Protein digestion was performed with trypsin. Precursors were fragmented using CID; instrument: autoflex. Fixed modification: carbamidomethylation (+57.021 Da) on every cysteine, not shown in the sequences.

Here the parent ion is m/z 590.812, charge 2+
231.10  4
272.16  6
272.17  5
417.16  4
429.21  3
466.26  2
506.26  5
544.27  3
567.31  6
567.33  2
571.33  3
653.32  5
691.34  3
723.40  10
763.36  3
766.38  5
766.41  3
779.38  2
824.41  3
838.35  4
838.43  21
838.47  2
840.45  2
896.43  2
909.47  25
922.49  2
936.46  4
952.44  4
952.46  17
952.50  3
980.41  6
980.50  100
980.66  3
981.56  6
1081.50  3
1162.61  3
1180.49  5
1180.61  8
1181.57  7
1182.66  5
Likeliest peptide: TVAAN[Deamidated]GVTFTAK
Chance of being right: 0.90
Competing matches: none
Modifications: deamidation on N5
Elemental formula: C52H85N13O18
Monoisotopic mass: 1179.6136 Da
Backbone bonds with an ion: 5 of 11
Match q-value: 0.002
Annotated peaks:
m/z 272.16: b_3
m/z 567.31: y_5
m/z 723.40: y_7
m/z 838.43: y_8
m/z 909.47: y_9
m/z 980.50: y_10